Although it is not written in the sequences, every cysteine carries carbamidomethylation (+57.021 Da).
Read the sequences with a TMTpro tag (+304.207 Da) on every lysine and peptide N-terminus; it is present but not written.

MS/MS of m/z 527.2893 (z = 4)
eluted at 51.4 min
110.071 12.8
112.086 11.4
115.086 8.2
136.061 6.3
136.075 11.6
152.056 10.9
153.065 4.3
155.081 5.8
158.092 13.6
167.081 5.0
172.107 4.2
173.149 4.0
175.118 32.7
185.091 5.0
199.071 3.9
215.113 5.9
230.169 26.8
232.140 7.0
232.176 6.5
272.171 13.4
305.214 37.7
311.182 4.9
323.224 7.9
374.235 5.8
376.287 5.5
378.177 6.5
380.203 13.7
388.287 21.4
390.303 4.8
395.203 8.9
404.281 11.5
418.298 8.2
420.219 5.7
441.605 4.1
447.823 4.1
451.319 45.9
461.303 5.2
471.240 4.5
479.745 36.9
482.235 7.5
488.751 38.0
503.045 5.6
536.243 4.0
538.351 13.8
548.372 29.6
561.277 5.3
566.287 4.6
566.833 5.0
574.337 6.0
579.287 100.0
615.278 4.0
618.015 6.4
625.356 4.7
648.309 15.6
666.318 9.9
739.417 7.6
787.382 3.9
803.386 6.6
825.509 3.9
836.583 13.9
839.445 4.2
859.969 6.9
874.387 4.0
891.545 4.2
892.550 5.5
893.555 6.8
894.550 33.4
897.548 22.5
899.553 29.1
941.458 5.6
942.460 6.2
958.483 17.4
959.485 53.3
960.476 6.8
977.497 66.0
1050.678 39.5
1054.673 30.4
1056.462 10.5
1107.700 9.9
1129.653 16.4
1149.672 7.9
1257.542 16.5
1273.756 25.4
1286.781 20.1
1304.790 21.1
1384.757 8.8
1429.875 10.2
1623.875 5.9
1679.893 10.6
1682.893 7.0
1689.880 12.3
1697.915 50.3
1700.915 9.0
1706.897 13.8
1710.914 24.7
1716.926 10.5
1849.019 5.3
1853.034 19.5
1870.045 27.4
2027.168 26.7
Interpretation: VKVDGPRS(ph)PSYGR
Estimated confidence: high, 99%
Mods: phosphorylation on S8
Elemental formula: C77[13C]14H151N22[15N]4O28P
Mass error: +0.1 ppm
Intensity explained: 29%
Source protein: Serine/arginine-rich splicing factor 1 (Srsf1, Q6PDM2)
Taxon: Mus musculus
Residues the ladder does not order: V3-D4, P6-S8
Fragment matches:
579.287,y5
1050.678,b4
305.214,whole tag
479.745,y9-98^2+
175.118,y1
958.483,y9-98
648.309,y6-98
836.583,b2
158.092,y1-17
136.075,imm(Y)
404.281,b1
112.086,imm(R-17)
1056.462,y9
1429.875,b8-98
1107.700,b5
395.203,y3
482.235,y4
232.140,y2
378.177,y3-17
215.113,y2-17
376.287,a1
561.277,y5-18
311.182,int(GPR)

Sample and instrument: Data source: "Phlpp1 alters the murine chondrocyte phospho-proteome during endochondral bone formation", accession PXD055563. Organism(s): Mus musculus. The sample: material: chondrocytes; extract: phosphopeptide enriched (Fe-NTA); fraction: 08. The enzyme used for digestion was trypsin. Tandem mass spectra were obtained on Orbitrap Fusion Lumos.